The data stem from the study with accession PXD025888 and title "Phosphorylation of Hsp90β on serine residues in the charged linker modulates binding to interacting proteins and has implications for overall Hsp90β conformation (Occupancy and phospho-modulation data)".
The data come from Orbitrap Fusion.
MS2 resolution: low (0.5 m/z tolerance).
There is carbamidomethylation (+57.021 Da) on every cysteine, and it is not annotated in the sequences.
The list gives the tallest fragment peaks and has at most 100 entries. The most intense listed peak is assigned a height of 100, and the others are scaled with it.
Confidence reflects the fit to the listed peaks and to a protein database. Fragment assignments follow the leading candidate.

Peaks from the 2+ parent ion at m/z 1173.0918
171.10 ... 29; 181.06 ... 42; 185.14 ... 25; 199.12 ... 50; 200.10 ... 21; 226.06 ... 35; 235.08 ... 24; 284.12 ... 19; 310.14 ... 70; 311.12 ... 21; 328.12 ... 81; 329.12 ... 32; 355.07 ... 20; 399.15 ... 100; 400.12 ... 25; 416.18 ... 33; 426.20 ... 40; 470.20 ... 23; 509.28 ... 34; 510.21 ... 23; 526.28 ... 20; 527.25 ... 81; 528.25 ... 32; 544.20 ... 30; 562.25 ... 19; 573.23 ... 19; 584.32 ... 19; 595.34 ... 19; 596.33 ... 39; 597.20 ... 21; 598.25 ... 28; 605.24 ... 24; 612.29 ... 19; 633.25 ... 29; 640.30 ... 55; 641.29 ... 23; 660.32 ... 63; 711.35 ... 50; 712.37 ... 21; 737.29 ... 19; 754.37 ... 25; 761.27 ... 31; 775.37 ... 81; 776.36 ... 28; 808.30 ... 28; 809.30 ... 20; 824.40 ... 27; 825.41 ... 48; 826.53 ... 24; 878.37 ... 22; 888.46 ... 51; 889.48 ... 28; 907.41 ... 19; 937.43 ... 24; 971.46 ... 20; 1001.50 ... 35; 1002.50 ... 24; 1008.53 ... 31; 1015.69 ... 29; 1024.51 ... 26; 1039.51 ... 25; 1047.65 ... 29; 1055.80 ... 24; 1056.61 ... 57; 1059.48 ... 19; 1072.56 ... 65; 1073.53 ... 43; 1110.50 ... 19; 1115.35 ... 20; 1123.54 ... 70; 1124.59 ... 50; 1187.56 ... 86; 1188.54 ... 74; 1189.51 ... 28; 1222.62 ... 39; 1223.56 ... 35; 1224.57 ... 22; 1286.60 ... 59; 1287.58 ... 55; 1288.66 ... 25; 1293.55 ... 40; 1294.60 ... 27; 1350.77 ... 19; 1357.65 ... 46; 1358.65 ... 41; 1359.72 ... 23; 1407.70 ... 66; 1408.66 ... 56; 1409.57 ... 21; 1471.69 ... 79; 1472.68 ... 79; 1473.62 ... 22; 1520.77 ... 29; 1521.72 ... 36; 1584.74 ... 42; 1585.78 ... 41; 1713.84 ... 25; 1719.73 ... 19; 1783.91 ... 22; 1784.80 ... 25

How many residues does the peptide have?
Length: 22 residues.

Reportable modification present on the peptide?
Yes, it carries oxidation on M18 and a heavy SILAC label on K22.

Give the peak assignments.
ion	m/z
y2	226.06
y4	426.20
y5	573.23
y6	660.32
y7	775.37
y8	888.46
y9	1001.50
y10	1072.56
y11	1187.56
y12	1286.60
y13	1357.65
y14	1471.69
y15	1584.74
y17	1783.91
b2	235.08
b5	562.25
b6	633.25
b7	761.27
b10	1059.48
b5-H2O	544.20
b9-NH3	971.46
a6	605.24
y7 13C	776.36
y8 13C	889.48
y9 13C	1002.50
y10 13C	1073.53
y11 13C	1188.54
y12 13C	1287.58
y13 13C	1358.65
y14 13C	1472.68
y15 13C	1585.78
y17 13C	1784.80

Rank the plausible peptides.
{"YAPTEAQLNAVDALIDSM(+15.99)SLAK(+8.01)": "firm, 99%"}

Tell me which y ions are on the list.
y2, y4, y5, y6, y7, y8, y9, y10, y11, y12, y13, y14, y15 and y17.